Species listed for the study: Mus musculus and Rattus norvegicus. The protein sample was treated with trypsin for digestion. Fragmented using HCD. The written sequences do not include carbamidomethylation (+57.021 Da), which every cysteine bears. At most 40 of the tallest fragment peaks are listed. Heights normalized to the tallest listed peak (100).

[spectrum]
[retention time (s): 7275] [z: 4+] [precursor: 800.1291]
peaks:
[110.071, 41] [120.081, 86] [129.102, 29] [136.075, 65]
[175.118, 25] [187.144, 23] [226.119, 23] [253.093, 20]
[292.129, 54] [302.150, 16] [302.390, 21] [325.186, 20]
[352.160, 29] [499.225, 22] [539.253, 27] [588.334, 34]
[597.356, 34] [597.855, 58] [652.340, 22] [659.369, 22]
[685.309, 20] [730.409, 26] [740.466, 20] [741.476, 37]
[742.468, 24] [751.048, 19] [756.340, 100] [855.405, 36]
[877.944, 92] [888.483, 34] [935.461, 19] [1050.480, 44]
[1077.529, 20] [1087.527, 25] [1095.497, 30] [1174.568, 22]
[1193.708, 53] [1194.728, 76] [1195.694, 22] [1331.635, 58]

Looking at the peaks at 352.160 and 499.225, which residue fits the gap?
The distance between the peaks is 147.065, which fits the residue mass of phenylalanine (F), 147.068.

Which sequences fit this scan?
{"DHVFWAVSGVDDDPNLVHVEAQDLSGGYR": "confident"}

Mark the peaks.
[(110.071, "imm. H"), (120.081, "imm. F"), (136.075, "imm. Y"), (175.118, "y_1"), (253.093, "b_2"), (325.186, "int(PNL)"), (352.160, "b_3"), (499.225, "b_4"), (539.253, "y_5"), (652.340, "y_6"), (685.309, "b_5"), (756.340, "b_6"), (855.405, "b_7"), (877.944, "y_16^2+"), (935.461, "y_17^2+"), (1050.480, "y_19^2+"), (1095.497, "y_10"), (1331.635, "y_12")]